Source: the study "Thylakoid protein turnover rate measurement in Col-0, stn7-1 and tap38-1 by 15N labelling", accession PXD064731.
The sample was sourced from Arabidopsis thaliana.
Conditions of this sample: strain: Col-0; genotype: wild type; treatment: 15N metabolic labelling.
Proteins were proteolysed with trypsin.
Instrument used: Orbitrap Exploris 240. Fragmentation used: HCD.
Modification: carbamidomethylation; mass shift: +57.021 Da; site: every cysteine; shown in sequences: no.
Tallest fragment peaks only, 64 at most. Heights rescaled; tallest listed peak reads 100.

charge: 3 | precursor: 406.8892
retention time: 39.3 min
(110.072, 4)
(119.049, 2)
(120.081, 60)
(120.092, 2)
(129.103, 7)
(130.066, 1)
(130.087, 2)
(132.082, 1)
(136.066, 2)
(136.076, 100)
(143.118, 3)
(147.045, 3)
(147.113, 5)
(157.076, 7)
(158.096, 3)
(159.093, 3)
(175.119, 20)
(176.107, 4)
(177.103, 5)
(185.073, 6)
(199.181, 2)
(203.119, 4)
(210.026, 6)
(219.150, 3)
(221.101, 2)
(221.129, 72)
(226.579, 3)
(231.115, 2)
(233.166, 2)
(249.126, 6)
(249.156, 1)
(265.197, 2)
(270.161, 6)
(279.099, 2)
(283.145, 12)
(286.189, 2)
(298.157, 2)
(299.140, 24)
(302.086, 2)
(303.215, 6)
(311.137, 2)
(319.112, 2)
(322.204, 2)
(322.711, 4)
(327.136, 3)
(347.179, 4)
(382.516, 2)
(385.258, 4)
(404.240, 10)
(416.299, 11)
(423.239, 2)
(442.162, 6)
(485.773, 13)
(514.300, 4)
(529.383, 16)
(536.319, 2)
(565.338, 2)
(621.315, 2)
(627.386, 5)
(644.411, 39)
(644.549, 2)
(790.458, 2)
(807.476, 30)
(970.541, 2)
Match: TFYYDILKR - 99%
Modified residues: none
Chemical formula: C59H87N13O15
Calculated mass: 1217.6445 Da
Explained intensity: 79%
Backbone bonds with an ion: 7 of 8
Protein: Magnesium protoporphyrin IX methyltransferase, chloroplastic (CHLM, Q9SW18)
Residues whose order the peaks leave open: T1-F2
Ions assigned:
(110.072, 4) [?]
(119.049, 2) [?]
(120.081, 60) [immonium F]
(120.092, 2) [?]
(129.103, 7) [?]
(130.066, 1) [?]
(130.087, 2) [?]
(132.082, 1) [?]
(136.066, 2) [?]
(136.076, 100) [immonium Y]
(143.118, 3) [?]
(147.045, 3) [?]
(147.113, 5) [?]
(157.076, 7) [?]
(158.096, 3) [?]
(159.093, 3) [?]
(175.119, 20) [y1]
(176.107, 4) [?]
(177.103, 5) [?]
(185.073, 6) [?]
(199.181, 2) [?]
(203.119, 4) [?]
(210.026, 6) [?]
(219.150, 3) [?]
(221.101, 2) [?]
(221.129, 72) [a2]
(226.579, 3) [?]
(231.115, 2) [b2-H2O]
(233.166, 2) [?]
(249.126, 6) [b2]
(249.156, 1) [?]
(265.197, 2) [y4(2+)]
(270.161, 6) [?]
(279.099, 2) [int YD]
(283.145, 12) [int FY-CO]
(286.189, 2) [y2-NH3]
(298.157, 2) [?]
(299.140, 24) [int YY-CO]
(302.086, 2) [?]
(303.215, 6) [y2]
(311.137, 2) [int FY]
(319.112, 2) [?]
(322.204, 2) [?]
(322.711, 4) [y5(2+)]
(327.136, 3) [int YY]
(347.179, 4) [?]
(382.516, 2) [?]
(385.258, 4) [?]
(404.240, 10) [y6(2+)]
(416.299, 11) [y3]
(423.239, 2) [?]
(442.162, 6) [int YYD]
(485.773, 13) [y7(2+)]
(514.300, 4) [?]
(529.383, 16) [y4]
(536.319, 2) [?]
(565.338, 2) [?]
(621.315, 2) [?]
(627.386, 5) [y5-NH3]
(644.411, 39) [y5]
(644.549, 2) [?]
(790.458, 2) [?]
(807.476, 30) [y6]
(970.541, 2) [y7]